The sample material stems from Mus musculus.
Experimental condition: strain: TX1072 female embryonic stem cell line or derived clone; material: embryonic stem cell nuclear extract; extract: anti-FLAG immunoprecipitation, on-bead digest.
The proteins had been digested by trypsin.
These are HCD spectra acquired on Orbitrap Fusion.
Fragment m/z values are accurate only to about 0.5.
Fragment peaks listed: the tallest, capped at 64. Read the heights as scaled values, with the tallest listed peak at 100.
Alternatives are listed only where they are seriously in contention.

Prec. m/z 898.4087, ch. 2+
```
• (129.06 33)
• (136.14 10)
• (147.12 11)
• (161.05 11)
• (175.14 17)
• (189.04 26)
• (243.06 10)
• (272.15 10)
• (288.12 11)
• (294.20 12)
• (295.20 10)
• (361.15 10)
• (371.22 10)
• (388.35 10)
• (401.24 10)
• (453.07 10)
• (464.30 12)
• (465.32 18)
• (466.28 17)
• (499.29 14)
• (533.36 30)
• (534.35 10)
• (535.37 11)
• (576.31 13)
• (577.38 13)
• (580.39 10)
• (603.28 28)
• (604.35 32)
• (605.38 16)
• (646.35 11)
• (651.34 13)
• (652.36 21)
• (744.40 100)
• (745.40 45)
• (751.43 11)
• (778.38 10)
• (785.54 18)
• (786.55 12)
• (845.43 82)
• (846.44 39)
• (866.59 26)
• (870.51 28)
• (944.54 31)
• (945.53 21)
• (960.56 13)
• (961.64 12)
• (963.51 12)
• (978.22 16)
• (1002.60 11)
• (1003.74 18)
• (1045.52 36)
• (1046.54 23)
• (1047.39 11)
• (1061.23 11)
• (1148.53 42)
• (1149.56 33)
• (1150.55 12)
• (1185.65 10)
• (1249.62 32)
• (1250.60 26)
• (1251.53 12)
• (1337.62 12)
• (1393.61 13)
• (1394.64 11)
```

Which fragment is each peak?
y6 = 744.40; y7 = 845.43; y6 isotope = 745.40; y10 = 1148.53; y7 isotope = 846.44; y9 = 1045.52; y11 = 1249.62; y8 = 944.54; y4 = 533.36; y11 isotope = 1250.60; b2 = 189.04; y9 isotope = 1046.54; y8 isotope = 945.53; y1 = 175.14; y13 = 1393.61; b8 = 751.43; b3 = 288.12; a2 = 161.05; y13 isotope = 1394.64; y4 isotope = 534.35

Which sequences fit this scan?
GMVDGSTCTVTPNPNFR (99%)

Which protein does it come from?
Midasin (Mdn1, A2ANY6), residues 2266 to 2282.